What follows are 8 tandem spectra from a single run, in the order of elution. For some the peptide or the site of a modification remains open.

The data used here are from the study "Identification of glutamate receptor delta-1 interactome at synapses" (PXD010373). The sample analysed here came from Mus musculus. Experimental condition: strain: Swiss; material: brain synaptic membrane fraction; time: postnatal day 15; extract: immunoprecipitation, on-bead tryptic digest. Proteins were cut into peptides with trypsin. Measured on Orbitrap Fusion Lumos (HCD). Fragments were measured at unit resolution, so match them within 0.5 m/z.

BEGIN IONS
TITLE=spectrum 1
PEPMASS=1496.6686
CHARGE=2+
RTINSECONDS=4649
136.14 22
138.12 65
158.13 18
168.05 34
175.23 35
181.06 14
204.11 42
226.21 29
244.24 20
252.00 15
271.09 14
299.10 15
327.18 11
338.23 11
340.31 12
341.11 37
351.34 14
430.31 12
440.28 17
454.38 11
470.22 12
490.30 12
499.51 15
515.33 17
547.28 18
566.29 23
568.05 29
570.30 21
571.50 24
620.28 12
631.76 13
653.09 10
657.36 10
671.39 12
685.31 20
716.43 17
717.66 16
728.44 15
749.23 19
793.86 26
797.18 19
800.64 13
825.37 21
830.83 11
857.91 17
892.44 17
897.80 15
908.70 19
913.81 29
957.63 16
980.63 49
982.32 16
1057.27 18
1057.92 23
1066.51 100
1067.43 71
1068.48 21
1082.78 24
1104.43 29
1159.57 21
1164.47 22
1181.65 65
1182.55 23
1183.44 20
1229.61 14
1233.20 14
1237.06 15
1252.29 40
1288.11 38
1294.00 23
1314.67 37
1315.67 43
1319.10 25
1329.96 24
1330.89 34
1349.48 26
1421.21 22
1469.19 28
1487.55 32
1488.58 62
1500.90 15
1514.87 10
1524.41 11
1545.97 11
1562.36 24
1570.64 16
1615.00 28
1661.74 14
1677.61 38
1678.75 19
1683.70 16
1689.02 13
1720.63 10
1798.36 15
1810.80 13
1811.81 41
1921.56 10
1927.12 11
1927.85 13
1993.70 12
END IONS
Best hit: YLENQTFRFDYAFDDSAPNEMVYR as its M+1 isotope - highly likely
Mods: none; Theoretical neutral mass: 2990.3181 Da; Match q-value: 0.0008; From protein: Kinesin-like protein KIF2A (Kif2a, P28740); Protein's organism: Mus musculus; Measured neutral mass: 2991.323 Da (M+1 peak); Residues whose order the peaks leave open: Y1-T6, F7-D10, A12-D14, S16-A17, P18-V22
Labelled peaks:
y1-17	158.13
y1	175.23
y2	338.23
a5	620.28
b6	749.23
y7	908.70
y9	1066.51
y9 13C	1067.43
y10-17	1164.47
y10	1181.65
b10	1314.67
precursor-18^2	1487.55
y13	1514.87
y14	1677.61
b14	1810.80

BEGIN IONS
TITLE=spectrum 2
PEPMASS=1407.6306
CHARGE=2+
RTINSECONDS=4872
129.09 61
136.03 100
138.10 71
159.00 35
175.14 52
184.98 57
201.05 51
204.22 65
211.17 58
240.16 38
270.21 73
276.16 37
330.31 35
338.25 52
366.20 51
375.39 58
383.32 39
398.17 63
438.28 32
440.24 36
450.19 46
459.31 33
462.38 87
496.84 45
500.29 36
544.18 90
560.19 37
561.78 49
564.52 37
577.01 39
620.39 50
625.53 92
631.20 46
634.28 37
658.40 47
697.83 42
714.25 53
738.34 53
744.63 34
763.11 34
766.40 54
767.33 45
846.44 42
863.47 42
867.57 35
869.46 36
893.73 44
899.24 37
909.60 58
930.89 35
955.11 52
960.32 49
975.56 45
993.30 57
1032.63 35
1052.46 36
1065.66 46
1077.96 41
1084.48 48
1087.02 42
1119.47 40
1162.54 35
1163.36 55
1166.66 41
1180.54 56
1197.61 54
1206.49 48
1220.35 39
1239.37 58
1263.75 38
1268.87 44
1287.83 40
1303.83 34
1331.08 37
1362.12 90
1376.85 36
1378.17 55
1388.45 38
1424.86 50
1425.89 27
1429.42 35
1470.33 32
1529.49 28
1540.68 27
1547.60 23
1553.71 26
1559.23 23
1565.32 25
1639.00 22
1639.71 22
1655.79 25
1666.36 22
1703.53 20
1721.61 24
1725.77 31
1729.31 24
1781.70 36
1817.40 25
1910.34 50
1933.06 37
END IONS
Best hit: SYSPSMLDYDTENLNSEEIYSSLR as its M+1 isotope - almost certain
Mods: none; Theoretical neutral mass: 2812.2385 Da; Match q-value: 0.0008; From protein: CLIP-associating protein 1 (Clasp1, Q80TV8); Protein's organism: Mus musculus; Measured neutral mass: 2813.247 Da (M+1 peak); Residues whose order the peaks leave open: S1-S3, P4-L7, Y9-T11, N13-L14, N15-E17, S22-L23
Labelled peaks:
imm(Y)	136.03
y1	175.14
y2-18	270.21
b3	338.25
y3	375.39
y4	462.38
y5	625.53
y6	738.34
b7	766.40
b8-18	863.47
y7	867.57
y10	1197.61
y12	1424.86
y12 13C	1425.89
y13	1553.71
y16	1933.06

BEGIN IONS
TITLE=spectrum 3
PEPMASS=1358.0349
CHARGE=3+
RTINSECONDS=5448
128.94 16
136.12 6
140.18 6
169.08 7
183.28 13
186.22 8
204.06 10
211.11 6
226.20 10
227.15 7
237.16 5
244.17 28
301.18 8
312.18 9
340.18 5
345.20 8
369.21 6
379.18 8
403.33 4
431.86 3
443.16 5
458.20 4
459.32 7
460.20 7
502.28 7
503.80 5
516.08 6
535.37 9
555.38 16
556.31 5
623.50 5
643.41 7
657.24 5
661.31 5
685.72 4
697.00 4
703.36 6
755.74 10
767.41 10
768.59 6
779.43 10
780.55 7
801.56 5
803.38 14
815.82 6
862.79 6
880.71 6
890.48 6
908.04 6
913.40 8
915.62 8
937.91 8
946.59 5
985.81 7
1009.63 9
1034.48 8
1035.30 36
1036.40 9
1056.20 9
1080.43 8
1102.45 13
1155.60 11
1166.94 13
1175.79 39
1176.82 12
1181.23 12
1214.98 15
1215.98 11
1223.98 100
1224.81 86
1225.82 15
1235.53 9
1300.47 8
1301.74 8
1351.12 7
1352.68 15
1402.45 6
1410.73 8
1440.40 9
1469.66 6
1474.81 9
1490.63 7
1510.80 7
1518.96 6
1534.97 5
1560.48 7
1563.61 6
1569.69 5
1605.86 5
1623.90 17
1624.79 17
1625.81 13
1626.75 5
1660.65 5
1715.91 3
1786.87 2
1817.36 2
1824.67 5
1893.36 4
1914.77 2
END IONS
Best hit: VAAETDFSKGLDFEIPPPSPPLNLHELSGPAEGTPLTPK as its M+3 isotope - highly likely
Mods: none; Theoretical neutral mass: 4068.0732 Da; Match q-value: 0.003; From protein: SRC kinase signaling inhibitor 1 (Srcin1, Q9QWI6); Protein's organism: Mus musculus; Measured neutral mass: 4071.083 Da (M+3 peak); Residues whose order the peaks leave open: V1-E4, T5-G10, L11-E14, P16-S19, P20-L24, H25-P30, A31-T34, P38-K39
Labelled peaks:
b4^2	186.22
y2-18	226.20
y2	244.17
y3	345.20
y4	458.20
b10^2	503.80
y5	555.38
y5 13C	556.31
b14^2	755.74
y15^2	767.41
b8-18	803.38
y9	913.40
y20^2	1034.48
b11-17	1102.45
y24^2	1223.98
b14	1510.80
b15	1623.90

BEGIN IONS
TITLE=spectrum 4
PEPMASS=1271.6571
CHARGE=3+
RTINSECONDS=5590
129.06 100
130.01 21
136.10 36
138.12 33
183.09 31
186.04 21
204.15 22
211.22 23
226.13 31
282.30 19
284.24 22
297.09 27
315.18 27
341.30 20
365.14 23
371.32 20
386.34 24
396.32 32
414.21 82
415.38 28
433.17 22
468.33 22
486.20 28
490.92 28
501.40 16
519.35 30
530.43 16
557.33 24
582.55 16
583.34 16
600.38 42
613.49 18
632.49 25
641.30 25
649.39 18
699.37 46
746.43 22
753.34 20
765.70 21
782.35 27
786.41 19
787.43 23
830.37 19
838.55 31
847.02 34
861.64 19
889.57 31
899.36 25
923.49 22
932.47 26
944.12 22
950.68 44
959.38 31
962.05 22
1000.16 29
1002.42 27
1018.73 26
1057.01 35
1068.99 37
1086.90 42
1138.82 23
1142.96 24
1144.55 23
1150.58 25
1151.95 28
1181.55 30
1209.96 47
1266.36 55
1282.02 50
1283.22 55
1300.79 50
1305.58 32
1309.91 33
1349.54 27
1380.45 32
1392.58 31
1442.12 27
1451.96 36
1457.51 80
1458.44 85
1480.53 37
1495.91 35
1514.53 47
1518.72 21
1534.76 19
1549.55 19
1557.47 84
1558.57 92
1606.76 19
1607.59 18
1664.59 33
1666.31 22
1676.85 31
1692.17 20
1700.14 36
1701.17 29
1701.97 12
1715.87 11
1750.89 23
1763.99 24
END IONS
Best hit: ADKVADVSISEVTTLLGNVHSPVVEGYVGENISGEVK as its M+1 isotope - more likely than not
Measured neutral mass: 3811.949 Da (M+1 peak)
Labelled peaks:
y1-18	129.06
imm(Y)	136.10
b3-18	297.09
b3	315.18
b4-18	396.32
b4	414.21
b4 13C	415.38
b5-17	468.33
y5	519.35
b6-17	583.34
b6	600.38
y6	632.49
b7	699.37
y7	746.43
b15^2	765.70
b8	786.41
y16^2	838.55
y9	932.47
y18^2	950.68
y19^2	1000.16
y20^2	1057.01
b21^2	1068.99
b26^2	1309.91
y26^2	1349.54
y13	1380.45
y28^2	1457.51
y30^2	1557.47
y31^2	1606.76
y32^2	1664.59
y33^2	1700.14

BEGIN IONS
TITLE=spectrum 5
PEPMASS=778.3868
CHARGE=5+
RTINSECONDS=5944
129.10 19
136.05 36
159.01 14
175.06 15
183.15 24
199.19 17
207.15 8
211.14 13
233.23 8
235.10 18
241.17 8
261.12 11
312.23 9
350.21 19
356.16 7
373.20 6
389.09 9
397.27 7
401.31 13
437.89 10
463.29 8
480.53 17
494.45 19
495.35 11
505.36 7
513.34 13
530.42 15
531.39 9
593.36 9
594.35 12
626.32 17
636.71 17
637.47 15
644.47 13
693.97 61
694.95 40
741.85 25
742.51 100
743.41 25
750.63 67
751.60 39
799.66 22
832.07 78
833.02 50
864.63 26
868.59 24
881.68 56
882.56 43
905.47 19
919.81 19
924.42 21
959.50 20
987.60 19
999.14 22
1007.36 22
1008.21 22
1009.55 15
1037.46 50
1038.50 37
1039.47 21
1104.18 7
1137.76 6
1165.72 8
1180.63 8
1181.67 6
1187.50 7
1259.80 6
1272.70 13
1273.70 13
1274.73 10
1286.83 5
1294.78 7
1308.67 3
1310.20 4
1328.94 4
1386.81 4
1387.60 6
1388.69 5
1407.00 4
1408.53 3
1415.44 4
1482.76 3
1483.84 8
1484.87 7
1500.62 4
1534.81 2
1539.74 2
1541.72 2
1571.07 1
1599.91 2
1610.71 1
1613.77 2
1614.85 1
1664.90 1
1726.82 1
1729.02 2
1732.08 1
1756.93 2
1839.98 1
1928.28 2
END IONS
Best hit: TRDDSADYIPHDIYVIGTQ[Deamidated]EDPLGEKEWLELLR - less likely; alternatively TRDDSADYIPHDIYVIGTQEDPLGEKEWLELLR[Deamidated] - less likely
Same sequence; the site is what is uncertain.
Measured neutral mass: 3886.898 Da
Labelled peaks (top candidate):
imm(Y)	136.05
imm(W)	159.01
y1	175.06
b2-17	241.17
b3-17	356.16
b3	373.20
y3	401.31
y4-17	513.34
y4	530.42
y5-17	626.32
b11^2 or y10^2	636.71
b12^2	693.97
b13^2	750.63
y13^2	799.66
b14^2	832.07
b15^2	881.68
b8	924.42
y17^2	1007.36
a9	1009.55
b9	1037.46
b9 13C	1038.50
y10	1272.70
y10 13C	1273.70
b23^2	1308.67
b12	1386.81
y14	1726.82

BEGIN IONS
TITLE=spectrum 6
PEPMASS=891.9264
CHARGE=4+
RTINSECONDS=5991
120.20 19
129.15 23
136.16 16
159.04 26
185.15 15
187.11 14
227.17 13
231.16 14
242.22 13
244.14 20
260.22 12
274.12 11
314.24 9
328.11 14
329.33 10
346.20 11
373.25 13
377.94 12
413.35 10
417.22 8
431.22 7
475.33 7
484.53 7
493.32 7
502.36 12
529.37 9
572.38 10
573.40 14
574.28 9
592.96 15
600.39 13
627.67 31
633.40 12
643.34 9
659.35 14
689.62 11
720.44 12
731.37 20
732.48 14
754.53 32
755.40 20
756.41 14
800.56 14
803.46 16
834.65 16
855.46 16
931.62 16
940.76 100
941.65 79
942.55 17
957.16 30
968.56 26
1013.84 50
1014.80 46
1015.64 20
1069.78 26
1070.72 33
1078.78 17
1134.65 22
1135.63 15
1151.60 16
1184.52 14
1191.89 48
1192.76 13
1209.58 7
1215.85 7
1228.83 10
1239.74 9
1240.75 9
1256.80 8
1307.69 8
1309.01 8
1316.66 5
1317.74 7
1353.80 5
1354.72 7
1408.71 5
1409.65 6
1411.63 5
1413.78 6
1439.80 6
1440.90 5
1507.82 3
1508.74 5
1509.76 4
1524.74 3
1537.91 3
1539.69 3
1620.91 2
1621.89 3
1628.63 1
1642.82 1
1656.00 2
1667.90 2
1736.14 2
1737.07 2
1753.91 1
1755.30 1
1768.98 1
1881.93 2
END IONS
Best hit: SALKEAMFDDDADQFPDDLSLDHSDLVAELLK as its M+1 isotope - almost certain
Mods: none; Theoretical neutral mass: 3562.6661 Da; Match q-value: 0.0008; From protein: CLIP-associating protein 2 (Clasp2, Q8BRT1); Protein's organism: Mus musculus; Measured neutral mass: 3563.676 Da (M+1 peak); Residues whose order the peaks leave open: S1-A2, L3-E5, F8-D10, D11-D13, P16-D17, D18-L19, S20-L21, D22-V27, L31-K32
Labelled peaks:
imm(F)	120.20
y1-18	129.15
b2	159.04
y3^2	187.11
y2-18	242.22
a3	244.14
y2	260.22
y3	373.25
y4	502.36
b5	529.37
a6	572.38
y5	573.40
b6	600.39
y17^3	627.67
y13^2	720.44
b7	731.37
y15^2	834.65
y17-18^2	931.62
y17^2	940.76
y18^2	1013.84
y22^2	1228.83
y11	1239.74
b13	1409.65
y13	1439.80
y13 13C	1440.90
y15	1667.90

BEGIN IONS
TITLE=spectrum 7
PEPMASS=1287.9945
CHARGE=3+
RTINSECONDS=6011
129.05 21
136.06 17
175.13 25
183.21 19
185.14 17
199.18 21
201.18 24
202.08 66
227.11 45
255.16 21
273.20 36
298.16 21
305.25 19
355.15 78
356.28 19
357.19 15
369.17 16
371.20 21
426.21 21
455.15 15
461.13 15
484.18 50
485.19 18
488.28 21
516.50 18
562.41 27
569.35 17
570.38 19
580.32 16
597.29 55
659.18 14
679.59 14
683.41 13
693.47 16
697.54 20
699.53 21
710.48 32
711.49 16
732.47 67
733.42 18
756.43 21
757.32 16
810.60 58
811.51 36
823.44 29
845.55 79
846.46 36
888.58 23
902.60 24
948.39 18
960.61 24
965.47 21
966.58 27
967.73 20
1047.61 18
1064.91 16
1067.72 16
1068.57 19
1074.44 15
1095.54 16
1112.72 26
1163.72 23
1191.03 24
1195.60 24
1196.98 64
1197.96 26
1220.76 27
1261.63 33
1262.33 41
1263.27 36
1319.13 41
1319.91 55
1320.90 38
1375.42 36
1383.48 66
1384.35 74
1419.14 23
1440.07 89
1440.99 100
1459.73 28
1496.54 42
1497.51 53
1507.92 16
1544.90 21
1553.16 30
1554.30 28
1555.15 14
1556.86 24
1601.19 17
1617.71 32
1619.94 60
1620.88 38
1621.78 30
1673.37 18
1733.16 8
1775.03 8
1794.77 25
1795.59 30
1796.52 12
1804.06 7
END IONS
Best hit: NSAPEQELLLQDTTSVSNSLLPEKAFSDIPSPYLR as its M+2 isotope - highly likely; alternatively NSAPEQELLLQ[Deamidated]DTTSVSNSLLPEKAFSDIPSPYLR as its M+1 isotope - less likely
A deamidated peptide is hard to tell from a heavier isotope of the unmodified one.
Mods: none; Theoretical neutral mass: 3858.9527 Da; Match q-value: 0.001; From protein: Glucose-fructose oxidoreductase domain-containing protein 1 (Gfod1, Q3UHD2); Protein's organism: Mus musculus; Measured neutral mass: 3860.962 Da (M+2 peak); Residues whose order the peaks leave open: N1-S2, P4-Q6, T13-V16, N18-L20, P22-E23, K24-F26, P30-L34
Labelled peaks (top candidate):
imm(Y)	136.06
y1	175.13
b2-17	185.14
b2	202.08
b3-18	255.16
b3	273.20
y18^3	683.41
y12^2	697.54
y6	732.47
y6 13C	733.42
b7	756.43
y14^2	810.60
y7	845.55
y7 13C	846.46
y8	960.61
b9-17	965.47
y9	1047.61
b20^2	1064.91
y19^2	1067.72
b10	1095.54
y32^3	1196.98
y23^2	1261.63
y24^2	1319.13
y25^2	1383.48
y26^2	1440.07
y27^2	1496.54
y28^2	1553.16
y29^2	1617.71
y14	1619.94
y14 13C	1620.88
y15	1733.16
y32^2	1794.77

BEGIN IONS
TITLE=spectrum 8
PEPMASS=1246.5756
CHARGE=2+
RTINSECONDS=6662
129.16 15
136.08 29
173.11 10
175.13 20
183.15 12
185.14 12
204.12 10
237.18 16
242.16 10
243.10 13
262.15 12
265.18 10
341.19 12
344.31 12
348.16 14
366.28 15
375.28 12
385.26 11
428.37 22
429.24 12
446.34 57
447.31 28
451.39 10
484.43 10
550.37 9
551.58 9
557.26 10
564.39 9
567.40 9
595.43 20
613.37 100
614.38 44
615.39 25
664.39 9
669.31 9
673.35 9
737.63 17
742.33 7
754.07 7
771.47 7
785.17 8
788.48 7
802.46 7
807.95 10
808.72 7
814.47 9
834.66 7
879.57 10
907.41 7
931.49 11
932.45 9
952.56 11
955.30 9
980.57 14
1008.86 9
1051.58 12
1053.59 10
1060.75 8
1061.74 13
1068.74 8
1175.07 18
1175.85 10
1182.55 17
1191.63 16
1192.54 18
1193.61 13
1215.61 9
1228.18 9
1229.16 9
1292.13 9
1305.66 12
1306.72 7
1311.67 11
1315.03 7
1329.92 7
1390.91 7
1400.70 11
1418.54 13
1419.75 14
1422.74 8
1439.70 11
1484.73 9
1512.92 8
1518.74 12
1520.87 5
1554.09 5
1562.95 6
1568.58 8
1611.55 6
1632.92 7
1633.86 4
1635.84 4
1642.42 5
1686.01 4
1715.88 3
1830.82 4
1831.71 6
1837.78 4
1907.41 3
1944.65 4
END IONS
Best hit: no reliable match
Measured neutral mass: 2491.137 Da